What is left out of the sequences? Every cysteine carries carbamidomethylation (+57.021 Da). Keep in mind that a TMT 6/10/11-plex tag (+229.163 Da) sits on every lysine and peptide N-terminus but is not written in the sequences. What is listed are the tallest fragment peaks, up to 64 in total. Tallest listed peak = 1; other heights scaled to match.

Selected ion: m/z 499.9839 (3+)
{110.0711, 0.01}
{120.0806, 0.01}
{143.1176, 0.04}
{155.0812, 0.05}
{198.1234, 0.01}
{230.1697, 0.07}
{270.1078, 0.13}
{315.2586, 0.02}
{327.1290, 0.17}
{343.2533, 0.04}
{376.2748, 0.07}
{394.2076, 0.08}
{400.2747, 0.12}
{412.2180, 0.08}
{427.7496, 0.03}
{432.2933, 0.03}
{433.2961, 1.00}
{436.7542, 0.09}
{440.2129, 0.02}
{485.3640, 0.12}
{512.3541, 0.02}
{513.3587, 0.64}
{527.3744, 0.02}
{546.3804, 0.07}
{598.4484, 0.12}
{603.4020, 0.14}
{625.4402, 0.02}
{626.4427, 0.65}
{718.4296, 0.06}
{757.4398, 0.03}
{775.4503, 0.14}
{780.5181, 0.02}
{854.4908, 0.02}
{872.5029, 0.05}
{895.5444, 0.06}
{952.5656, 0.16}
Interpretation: IGLIPGDGIGK
Reliability: very strong, 99%
Mods: only the fixed ones
Share of listed intensity explained: 92%
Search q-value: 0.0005
Source protein: homoisocitrate dehydrogenase (CTHT_0055150, G0SBX6)
Location: 9-19
Interpreted peaks: 155.08 -> int. PG, 230.17 -> tag ion, 270.11 -> int. PGD, 315.26 -> a(1), 327.13 -> int. PGDG, 343.25 -> b(1), 376.27 -> y(1), 400.27 -> b(2), 427.75 -> y(7)-H2O(2+), 433.30 -> y(2), 436.75 -> y(7)(2+), 440.21 -> int. PGDGI, 485.36 -> a(3), 513.36 -> b(3), 546.38 -> y(3), 598.45 -> a(4), 603.40 -> y(4), 626.44 -> b(4), 718.43 -> y(5), 757.44 -> y(6)-H2O, 775.45 -> y(6), 780.52 -> b(6), 854.49 -> y(7)-H2O, 872.50 -> y(7), 895.54 -> b(7), 952.57 -> b(8)

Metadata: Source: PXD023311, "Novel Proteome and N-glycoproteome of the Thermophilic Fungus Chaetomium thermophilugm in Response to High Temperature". The sample originates from Thermochaetoides thermophila. Experimental condition: strain: CGMCC 3.17990; material: mycelium; medium: CCM medium; time: 3 days growth; temperature: 30, 50 and 55 °C mixed in one TMT set; fraction: 16. The peptides result from digestion with trypsin. Run on Q Exactive Plus, fragmented with HCD.